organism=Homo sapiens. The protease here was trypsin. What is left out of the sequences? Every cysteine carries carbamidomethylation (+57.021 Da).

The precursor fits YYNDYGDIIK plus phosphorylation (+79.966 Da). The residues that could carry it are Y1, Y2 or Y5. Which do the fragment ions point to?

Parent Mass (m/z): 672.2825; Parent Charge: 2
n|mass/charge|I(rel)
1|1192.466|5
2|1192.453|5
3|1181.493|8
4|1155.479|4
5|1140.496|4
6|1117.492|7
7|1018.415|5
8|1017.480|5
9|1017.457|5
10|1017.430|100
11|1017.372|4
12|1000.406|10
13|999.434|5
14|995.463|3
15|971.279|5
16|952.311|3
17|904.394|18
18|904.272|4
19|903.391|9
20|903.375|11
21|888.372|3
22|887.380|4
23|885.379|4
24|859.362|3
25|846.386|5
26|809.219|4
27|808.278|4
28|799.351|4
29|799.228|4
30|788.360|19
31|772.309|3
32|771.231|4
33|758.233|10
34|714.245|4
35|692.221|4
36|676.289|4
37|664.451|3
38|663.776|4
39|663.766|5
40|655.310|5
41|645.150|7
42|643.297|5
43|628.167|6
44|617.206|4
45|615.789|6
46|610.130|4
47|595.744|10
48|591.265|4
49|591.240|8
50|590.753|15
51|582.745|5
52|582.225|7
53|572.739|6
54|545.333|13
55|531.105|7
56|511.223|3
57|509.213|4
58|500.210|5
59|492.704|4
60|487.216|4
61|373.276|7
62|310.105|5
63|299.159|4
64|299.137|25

Answer: Y5 (YYNDY[Phospho]GDIIK). Putting the modification on Y5 matches y(6) at 788.360, y(7) at 903.391 and y(8) at 1017.430; putting it on Y2 does not. Agreement with y(9)^2+ at 590.753, y(6) at 788.360 and y(8) at 1017.430 is found for Y5 but not for Y1.

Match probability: 99%
Interpreted peaks: 373.28 (y(3)), 545.33 (y(5)), 788.36 (y(6)), 903.39 (y(7)), 1017.43 (y(8)), 509.21 (y(8)^2+), 590.75 (y(9)^2+), 799.23 (b(5)), 971.28 (b(7)), 885.38 (y(7)-18), 999.43 (y(8)-18), 1000.41 (y(8)-17), 500.21 (y(8)-18^2+), 582.23 (y(9)-17^2+), 299.14 (a(2)), 663.77 (p-17^2+)